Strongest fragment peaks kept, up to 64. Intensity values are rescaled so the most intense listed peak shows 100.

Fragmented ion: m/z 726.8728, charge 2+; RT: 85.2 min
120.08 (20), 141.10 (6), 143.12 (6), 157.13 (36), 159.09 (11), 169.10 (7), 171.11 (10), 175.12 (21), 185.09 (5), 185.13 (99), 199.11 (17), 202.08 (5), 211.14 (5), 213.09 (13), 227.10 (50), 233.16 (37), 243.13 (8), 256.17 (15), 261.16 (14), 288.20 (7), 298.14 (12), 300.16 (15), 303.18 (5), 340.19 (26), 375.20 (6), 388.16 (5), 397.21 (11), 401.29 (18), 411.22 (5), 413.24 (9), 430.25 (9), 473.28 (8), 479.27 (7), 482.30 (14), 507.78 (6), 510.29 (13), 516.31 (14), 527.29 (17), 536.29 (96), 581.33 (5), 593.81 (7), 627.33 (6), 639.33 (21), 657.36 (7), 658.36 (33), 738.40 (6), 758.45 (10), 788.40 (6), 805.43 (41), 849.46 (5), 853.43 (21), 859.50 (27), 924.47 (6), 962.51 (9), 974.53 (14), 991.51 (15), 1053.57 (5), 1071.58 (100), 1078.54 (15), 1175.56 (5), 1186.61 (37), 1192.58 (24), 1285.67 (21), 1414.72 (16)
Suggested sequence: FINSWFGQGIQR [99%]
Formula: C68H97N19O17
Cleavages seen: 8 of 11
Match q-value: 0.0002
Protein's organism: Phaffia rhodozyma
Observed mass: 1451.731 Da
Residues whose order the peaks leave open: F1-I2, G7-Q8, G9-I10
Peak annotations:
y(1) 175.12
y(2) 303.18
y(4) 473.28
y(6) 658.36
y(7) 805.43
y(8) 991.51
y(9) 1078.54
y(10) 1192.58
b(2) 261.16
b(3) 375.20
y(7)-NH3 788.40
y(10)-NH3 1175.56
a(2) 233.16
internal NSW 388.16
imm. F 120.08
imm. W 159.09

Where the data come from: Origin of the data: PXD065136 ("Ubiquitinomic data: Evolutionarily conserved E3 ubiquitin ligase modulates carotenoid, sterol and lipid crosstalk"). Species sampled: Phaffia rhodozyma. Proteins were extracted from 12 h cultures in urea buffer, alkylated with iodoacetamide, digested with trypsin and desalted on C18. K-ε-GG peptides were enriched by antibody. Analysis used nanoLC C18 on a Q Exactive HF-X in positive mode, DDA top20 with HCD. Recorded for this sample: strain: CBS 6938; genotype: wild type; material: cells; time: 12 h culture; extract: K-ε-GG ubiquitin remnant peptide enrichment. Protease: trypsin. Mass spectrometer Q Exactive HF-X, fragmentation HCD.